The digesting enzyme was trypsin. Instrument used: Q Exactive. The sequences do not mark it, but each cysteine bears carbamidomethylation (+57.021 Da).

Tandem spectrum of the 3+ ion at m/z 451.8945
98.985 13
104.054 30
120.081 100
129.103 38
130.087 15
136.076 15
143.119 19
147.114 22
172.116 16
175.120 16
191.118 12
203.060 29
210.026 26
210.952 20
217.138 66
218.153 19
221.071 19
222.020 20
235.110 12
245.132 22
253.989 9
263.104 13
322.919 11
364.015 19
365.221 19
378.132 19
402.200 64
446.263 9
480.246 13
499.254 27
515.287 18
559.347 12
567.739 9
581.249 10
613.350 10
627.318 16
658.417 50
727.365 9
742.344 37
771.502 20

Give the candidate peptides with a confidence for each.
KSDAPLDFDFAK 0.99

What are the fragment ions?
147.114	y1
218.153	y2
365.221	y3
480.246	y4
627.318	y5
742.344	y6
402.200	b4
499.254	b5
727.365	b7
129.103	y1-H2O
130.087	y1-NH3
378.132	DFD internal
120.081	Imm-F

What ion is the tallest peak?
Identity of m/z 120.081: Imm-F - the immonium ion of phenylalanine.

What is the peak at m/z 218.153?
What appears at m/z 218.153 is y2, namely the last 2 residues (AK), charge 1+.

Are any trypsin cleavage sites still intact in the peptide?
1: after K1.

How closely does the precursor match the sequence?
+0.3 ppm, based on a calculated m/z of 451.8944.